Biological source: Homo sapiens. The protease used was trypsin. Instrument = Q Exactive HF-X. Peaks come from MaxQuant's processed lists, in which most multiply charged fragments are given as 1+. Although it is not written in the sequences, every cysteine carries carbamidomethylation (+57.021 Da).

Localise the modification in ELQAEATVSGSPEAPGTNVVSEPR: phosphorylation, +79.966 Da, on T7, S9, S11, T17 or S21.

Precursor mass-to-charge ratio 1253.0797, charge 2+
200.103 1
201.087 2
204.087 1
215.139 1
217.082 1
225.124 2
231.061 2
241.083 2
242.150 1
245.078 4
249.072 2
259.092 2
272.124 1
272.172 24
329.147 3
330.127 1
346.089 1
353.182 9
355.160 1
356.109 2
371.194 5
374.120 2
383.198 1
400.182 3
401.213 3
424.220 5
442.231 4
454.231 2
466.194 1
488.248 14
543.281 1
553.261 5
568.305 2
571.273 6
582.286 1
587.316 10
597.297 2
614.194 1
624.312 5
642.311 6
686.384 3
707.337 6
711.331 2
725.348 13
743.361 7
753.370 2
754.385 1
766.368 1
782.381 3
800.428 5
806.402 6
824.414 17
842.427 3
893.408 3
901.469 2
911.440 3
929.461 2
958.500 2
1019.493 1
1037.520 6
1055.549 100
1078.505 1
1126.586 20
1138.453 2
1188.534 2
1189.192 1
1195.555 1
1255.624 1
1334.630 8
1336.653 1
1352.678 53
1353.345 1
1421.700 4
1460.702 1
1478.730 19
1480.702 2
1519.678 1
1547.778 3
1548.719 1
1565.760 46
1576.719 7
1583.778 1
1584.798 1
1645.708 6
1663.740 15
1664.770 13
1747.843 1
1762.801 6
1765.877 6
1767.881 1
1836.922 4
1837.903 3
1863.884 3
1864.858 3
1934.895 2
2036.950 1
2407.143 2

The location is S11: ELQAEATVSGS(+79.97)PEAPGTNVVSEPR. b9 at 929.461, y14 at 1519.678 and y15 at 1576.719 can be explained by S11 but not by S9. Ion(s) b7 at 743.361, y15 at 1576.719 and y16 at 1663.740: match for S11, no match for T7. Judged by y10 at 1055.549, y11 at 1126.586 and y13 at 1352.678, the fit is to S11 and not to T17.

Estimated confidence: 99%
Marked peaks:
* 200.103 = int(QA)
* 201.087 = int(AE)
* 215.139 = a2
* 217.082 = int(SE)
* 225.124 = b2-H2O
* 242.150 = int(LQ)
* 272.124 = int(AEA)
* 272.172 = y2
* 329.147 = int(QAE)
* 353.182 = b3-H2O
* 355.160 = int(EAPG)
* 371.194 = b3
* 400.182 = int(QAEA)
* 401.213 = y3
* 424.220 = b4-H2O
* 442.231 = b4
* 488.248 = y4
* 543.281 = a5
* 553.261 = b5-H2O
* 571.273 = b5
* 587.316 = y5
* 642.311 = b6
* 686.384 = y6
* 725.348 = b7-H2O
* 743.361 = b7
* 800.428 = y7
* 824.414 = b8-H2O
* 842.427 = b8
* 901.469 = y8
* 911.440 = b9-H2O
* 929.461 = b9
* 958.500 = y9
* 1055.549 = y10
* 1126.586 = y11
* 1255.624 = y12
* 1352.678 = y13
* 1421.700 = y14-H3PO4
* 1478.730 = y15-H3PO4
* 1519.678 = y14
* 1565.760 = y16-H3PO4
* 1576.719 = y15
* 1645.708 = y16-H2O
* 1663.740 = y16
* 1762.801 = y17
* 1765.877 = y18-H3PO4
* 1836.922 = y19-H3PO4
* 1934.895 = y19